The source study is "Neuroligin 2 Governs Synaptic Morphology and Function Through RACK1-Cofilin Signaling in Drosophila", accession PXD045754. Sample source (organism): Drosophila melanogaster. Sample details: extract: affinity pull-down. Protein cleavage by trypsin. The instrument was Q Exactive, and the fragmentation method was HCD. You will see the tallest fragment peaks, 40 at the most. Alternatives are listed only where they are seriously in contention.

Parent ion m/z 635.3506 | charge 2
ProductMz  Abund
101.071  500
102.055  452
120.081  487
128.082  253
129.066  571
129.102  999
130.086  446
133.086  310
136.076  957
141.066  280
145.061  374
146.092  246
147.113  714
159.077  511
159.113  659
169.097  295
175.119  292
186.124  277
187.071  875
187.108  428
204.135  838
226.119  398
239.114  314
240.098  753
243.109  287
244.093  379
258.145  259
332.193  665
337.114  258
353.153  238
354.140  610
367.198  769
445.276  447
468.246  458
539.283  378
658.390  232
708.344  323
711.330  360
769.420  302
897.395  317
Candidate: QQNIQNVLGQK (90%)
Bond coverage: 4 of 10
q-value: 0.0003
Source protein: Fat-body protein 1 (Fbp1, Q04691)
Annotation: 101.071 (a1+), 129.102 (y1-H2O+), 130.086 (y1-NH3+), 147.113 (y1+), 239.114 (b2-H2O+), 240.098 (b2-NH3+), 258.145 (y2-NH3+), 332.193 (y3+), 353.153 (b3-H2O+), 354.140 (b3-NH3+), 445.276 (y4+), 658.390 (y6+), 708.344 (b6-H2O+), 769.420 (y7-NH3+)